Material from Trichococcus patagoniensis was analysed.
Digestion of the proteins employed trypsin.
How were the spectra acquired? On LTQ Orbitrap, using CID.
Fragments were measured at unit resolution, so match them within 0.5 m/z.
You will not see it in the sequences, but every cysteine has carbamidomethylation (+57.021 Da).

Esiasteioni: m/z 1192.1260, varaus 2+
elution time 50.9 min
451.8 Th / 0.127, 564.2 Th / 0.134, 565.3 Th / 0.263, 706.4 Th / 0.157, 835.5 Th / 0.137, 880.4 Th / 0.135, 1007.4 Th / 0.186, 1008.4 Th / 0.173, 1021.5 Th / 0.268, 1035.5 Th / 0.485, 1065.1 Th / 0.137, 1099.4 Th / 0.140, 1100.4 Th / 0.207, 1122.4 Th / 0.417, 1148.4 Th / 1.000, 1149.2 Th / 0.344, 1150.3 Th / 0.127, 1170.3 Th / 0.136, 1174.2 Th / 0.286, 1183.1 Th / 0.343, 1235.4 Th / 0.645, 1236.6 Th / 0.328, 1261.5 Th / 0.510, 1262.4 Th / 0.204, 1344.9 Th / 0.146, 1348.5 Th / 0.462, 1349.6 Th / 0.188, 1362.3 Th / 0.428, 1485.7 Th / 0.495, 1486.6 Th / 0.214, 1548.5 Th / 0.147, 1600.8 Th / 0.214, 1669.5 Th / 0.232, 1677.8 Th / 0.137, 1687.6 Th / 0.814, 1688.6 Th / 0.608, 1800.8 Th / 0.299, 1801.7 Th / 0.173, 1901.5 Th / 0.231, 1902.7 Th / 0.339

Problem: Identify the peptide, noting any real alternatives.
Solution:
1. ALALLTISDHILTGEETTAEER (99%)

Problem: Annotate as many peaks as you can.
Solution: 565.3 (b6-H2O) | 706.4 (y6) | 835.5 (y7 or y15-H2O^2) | 880.4 (b9-H2O) | 1007.4 (a10) | 1021.5 (y9) | 1035.5 (b10) | 1100.4 (y20^2) | 1122.4 (y10) | 1148.4 (b11) | 1149.2 (b11 isotope) | 1183.1 (parent-H2O^2) | 1235.4 (y11) | 1236.6 (y11 isotope) | 1261.5 (b12) | 1262.4 (b12 isotope) | 1348.5 (y12) | 1349.6 (y12 isotope) | 1485.7 (y13) | 1486.6 (y13 isotope) | 1600.8 (y14) | 1669.5 (y15-H2O) | 1677.8 (b16) | 1687.6 (y15) | 1688.6 (y15 isotope) | 1800.8 (y16) | 1801.7 (y16 isotope) | 1901.5 (y17)

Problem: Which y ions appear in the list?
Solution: y6, y9, y10, y11, y12, y13, y14, y15, y16, y17 and y20.